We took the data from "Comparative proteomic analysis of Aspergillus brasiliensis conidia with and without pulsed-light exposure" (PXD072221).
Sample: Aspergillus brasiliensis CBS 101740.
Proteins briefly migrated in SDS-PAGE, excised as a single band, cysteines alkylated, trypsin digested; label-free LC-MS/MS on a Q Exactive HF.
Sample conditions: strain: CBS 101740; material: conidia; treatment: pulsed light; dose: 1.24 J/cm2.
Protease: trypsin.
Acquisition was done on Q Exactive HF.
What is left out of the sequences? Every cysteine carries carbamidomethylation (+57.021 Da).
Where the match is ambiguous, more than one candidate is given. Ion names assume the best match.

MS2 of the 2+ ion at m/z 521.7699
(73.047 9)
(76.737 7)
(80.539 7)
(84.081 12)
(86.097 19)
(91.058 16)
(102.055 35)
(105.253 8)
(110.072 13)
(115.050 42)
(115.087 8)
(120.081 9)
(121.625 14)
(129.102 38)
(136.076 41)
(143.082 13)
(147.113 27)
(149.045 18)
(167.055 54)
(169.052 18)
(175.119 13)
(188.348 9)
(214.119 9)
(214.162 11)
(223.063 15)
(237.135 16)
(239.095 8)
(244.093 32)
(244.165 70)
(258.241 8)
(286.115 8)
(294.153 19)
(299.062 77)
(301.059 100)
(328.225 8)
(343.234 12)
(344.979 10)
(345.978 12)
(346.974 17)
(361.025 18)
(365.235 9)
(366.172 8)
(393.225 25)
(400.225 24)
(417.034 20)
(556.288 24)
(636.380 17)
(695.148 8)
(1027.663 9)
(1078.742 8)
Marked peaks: 84.081 immonium K-NH3 | 102.055 immonium E | 110.072 immonium H | 115.050 b2 | 129.102 y1-H2O | 136.076 immonium Y | 147.113 y1 | 244.093 b3 | 244.165 y2 | 343.234 y3 | 393.225 GVHV internal | 400.225 y7++ | 636.380 y6
Best candidate: GGEYGVHVPK
P(correct): 99%
Could also be: none
Mods: none
Monoisotopic mass: 1041.5243 Da
Precursor mass error: +0.9 ppm
Intensity explained: 38%
Backbone bonds with an ion: 6 of 9
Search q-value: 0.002